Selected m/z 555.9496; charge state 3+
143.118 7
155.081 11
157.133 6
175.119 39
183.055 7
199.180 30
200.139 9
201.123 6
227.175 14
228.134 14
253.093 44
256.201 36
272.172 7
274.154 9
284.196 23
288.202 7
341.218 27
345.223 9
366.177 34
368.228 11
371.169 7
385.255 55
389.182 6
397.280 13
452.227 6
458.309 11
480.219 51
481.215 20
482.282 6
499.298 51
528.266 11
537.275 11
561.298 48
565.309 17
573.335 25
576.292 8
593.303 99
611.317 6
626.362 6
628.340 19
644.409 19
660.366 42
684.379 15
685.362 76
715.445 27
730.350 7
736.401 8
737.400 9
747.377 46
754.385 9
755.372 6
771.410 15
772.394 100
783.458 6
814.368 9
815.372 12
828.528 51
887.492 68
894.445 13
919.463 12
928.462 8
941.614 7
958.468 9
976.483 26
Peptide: DHINLPGFSGQ(+0.98)NPLR
Confidence in the match: 90%
Close rivals: DHINLPGFSGQN(+0.98)PLR (prob. 5%)
Positional isomers that this scan does not fully resolve.
Elemental formula: C73H112N22O23 | Organism: Homo sapiens | Order not fixed by the main ion series: D1-H2
Matched peaks (best match): 175.119 [y1]; 288.202 [y2]; 385.255 [y3]; 499.298 [y4]; 628.340 [y5]; 685.362 [y6]; 772.394 [y7]; 919.463 [y8]; 976.483 [y9]; 537.275 [y10++]; 253.093 [b2]; 366.177 [b3]; 480.219 [b4]; 593.303 [b5]; 747.377 [b7]; 894.445 [b8]; 368.228 [y3-NH3]; 611.317 [y5-NH3]; 754.385 [y7-H2O]; 755.372 [y7-NH3]; 958.468 [y9-H2O]; 528.266 [y10-H2O++]; 730.350 [b7-NH3]; 452.227 [a4]; 565.309 [a5]; 155.081 [internal PG]; 200.139 [internal IN-CO]; 228.134 [internal IN]; 341.218 [internal INL]; 389.182 [internal PGFS]

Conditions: organism=Homo sapiens. Experimental condition: run type: fraction series; strain: Jurkat; material: cell lysate; extract: ubiquitinated peptides (COFRADIC enrichment); method: Q Exactive. Protease: trypsin. These are HCD spectra.